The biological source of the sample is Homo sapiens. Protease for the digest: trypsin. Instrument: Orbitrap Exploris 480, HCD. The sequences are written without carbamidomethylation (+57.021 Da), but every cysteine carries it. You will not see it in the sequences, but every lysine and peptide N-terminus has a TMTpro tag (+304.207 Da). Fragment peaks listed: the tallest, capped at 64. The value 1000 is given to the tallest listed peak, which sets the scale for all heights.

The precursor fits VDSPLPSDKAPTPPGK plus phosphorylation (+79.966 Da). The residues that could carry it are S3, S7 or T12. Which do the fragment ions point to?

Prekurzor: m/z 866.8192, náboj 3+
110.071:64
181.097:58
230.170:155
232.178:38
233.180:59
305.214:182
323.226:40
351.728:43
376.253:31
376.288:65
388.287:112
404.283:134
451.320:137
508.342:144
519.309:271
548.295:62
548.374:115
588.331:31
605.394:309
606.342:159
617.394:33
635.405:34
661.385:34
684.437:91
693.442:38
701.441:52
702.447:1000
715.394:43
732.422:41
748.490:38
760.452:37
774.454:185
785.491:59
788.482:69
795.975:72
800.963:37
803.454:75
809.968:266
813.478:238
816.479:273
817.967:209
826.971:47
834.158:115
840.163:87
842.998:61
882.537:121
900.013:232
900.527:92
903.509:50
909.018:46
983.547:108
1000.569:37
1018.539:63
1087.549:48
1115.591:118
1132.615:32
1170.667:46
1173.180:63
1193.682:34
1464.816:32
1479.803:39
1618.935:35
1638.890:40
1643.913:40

The modified residue is T12: VDSPLPSDKAPT[Phospho]PPGK. Fits T12, not S7: b9²⁺ at 774.454, b10²⁺ at 809.968 and b8 at 1115.591. Placement on T12 fits b9²⁺ at 774.454, b10²⁺ at 809.968 and b5 at 816.479; placement on S3 does not.

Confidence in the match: high
Annotation:
m/z 305.214: whole tag
m/z 351.728: y4²⁺
m/z 376.288: a1
m/z 404.283: b1
m/z 451.320: y1
m/z 508.342: y2
m/z 519.309: b2
m/z 588.331: b3-H2O
m/z 605.394: y3
m/z 606.342: b3
m/z 684.437: y4-H2O
m/z 693.442: y8-H3PO4²⁺
m/z 702.447: y4
m/z 732.422: PSDK internal
m/z 774.454: b9²⁺
m/z 785.491: y5-H3PO4
m/z 788.482: a5
m/z 800.963: b10-H2O²⁺
m/z 803.454: PSDKA internal
m/z 809.968: b10²⁺
m/z 816.479: b5
m/z 834.158: precursor-H3PO4³⁺
m/z 842.998: y11-H3PO4²⁺
m/z 882.537: y6-H3PO4
m/z 900.013: b12-H3PO4²⁺
m/z 1000.569: b7
m/z 1115.591: b8
m/z 1618.935: b10